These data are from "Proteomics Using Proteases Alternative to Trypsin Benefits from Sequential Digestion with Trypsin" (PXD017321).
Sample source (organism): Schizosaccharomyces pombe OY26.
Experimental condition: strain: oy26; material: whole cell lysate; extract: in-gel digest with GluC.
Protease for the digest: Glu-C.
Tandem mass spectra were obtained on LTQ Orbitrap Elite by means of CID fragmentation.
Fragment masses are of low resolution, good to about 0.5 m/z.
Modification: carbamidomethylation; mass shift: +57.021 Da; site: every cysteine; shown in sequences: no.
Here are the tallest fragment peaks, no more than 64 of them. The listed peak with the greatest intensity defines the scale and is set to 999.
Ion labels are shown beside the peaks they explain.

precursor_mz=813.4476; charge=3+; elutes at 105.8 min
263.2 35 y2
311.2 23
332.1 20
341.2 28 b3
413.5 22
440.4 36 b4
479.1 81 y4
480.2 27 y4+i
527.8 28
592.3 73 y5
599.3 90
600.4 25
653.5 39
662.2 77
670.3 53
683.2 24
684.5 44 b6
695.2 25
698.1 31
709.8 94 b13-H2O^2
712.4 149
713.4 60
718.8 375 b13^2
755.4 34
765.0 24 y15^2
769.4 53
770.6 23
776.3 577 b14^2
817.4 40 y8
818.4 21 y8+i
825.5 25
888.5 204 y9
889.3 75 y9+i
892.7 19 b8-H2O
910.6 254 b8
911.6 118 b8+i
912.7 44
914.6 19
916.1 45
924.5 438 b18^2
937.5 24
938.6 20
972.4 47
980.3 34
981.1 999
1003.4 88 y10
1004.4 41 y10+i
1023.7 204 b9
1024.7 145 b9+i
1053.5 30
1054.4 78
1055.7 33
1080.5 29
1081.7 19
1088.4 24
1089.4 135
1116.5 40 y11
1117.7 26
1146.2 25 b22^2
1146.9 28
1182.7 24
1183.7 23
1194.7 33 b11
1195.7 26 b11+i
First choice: LARVPFLILGNKIDAPGAISEDE
Assignment confidence: almost certain
Lower-ranked matches: n/a
Mods: none | Molecular formula: C110H180N28O34 | Calculated mass: 2437.3217 Da | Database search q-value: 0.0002 | Protein: Small COPII coat GTPase sar1 (sar1, Q01475) | Stretches of unproven order: L1-R3, P5-F6, G10-N11, P16-A18, S20-E21